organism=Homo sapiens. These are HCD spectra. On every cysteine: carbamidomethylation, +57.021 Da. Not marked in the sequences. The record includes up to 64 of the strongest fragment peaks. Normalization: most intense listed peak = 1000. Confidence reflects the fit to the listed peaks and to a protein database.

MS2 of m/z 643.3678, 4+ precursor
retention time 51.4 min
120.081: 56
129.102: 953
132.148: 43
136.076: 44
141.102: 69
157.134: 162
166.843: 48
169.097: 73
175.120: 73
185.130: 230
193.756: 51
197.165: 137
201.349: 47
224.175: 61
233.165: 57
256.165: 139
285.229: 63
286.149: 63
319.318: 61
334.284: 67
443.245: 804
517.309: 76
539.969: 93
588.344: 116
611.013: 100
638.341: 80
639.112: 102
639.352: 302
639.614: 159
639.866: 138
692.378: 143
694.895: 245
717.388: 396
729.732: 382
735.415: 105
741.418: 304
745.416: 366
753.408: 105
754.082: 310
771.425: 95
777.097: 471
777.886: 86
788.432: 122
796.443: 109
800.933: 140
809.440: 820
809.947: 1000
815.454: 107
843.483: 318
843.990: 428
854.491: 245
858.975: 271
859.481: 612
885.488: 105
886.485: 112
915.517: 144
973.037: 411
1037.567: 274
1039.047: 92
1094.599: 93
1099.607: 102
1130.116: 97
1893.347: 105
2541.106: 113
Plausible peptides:
1) KIAALEDLVQTLRPHPAEATLQR 0.99
Molecular formula: C113H192N34O34
Matched intensity: 68%
Protein match: UBX domain-containing protein 11 (UBXN11, Q5T124)
Residues the ladder does not order: K1-I2, R13-H15, T20-Q22
Ion assignments:
- int(PA-28), 141.102
- int(IA-28), 157.134
- int(PA), 169.097
- y1, 175.120
- int(IA), 185.130
- b2-18, 224.175
- int(IAA), 256.165
- a3, 285.229
- y2-17, 286.149
- y8^2, 443.245
- y4, 517.309
- y14^3, 539.969
- y5, 588.344
- y11^2, 638.341
- precursor-17^4, 639.112
- b12-17^2, 639.866
- y12^2, 694.895
- y6, 717.388
- y19^3, 729.732
- b7, 741.418
- y13^2, 745.416
- y20^3, 753.408
- y21^3, 777.097
- y7, 788.432
- y14-17^2, 800.933
- y14^2, 809.440
- y14^2 M+1, 809.947
- b15^2, 843.483
- b15^2 M+1, 843.990
- b8, 854.491
- y15^2, 858.975
- y8, 885.488
- y8 M+1, 886.485
- y16^2, 915.517
- y17^2, 973.037
- y18^2, 1037.567